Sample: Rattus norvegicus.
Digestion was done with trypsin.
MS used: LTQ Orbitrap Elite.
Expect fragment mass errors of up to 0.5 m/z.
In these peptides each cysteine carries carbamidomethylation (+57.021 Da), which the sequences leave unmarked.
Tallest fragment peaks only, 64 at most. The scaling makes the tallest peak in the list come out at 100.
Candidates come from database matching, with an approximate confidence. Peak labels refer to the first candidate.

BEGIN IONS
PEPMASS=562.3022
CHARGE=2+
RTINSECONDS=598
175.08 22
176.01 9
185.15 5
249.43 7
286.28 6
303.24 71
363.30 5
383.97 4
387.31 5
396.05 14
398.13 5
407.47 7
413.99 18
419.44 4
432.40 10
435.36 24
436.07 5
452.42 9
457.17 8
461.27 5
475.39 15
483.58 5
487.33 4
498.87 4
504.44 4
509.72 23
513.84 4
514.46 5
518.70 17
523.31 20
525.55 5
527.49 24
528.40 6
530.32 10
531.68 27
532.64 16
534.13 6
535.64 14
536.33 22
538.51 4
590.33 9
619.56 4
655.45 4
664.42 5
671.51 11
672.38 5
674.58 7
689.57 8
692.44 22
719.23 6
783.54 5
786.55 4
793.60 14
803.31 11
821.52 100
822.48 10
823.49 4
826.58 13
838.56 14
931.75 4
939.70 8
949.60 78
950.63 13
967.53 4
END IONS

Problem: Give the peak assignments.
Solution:
175.08 y1+ +R
303.24 y2+ +K
432.40 y3+ +E
689.57 y5+ +QE
826.58 y6+ +H
413.99 y6++
939.70 y7+ +I
185.15 b1+ +(fo)-R
435.36 b3+ +IH
692.44 b5+ +QE
821.52 b6+ +E
949.60 b7+ +K
475.39 b7++
286.28 y2-NH3+
671.51 y5-H2O+
674.58 b5-H2O+
407.47 a3+
664.42 a5+
822.48 b6+ M+1
950.63 b7+ M+1

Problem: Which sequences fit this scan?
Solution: (fo)-RIHQEEKR
Certainty: strong

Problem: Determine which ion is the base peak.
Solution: The ion at m/z 821.52 is b6+, corresponding to the first 6 residues (RIHQEE), charge 1+.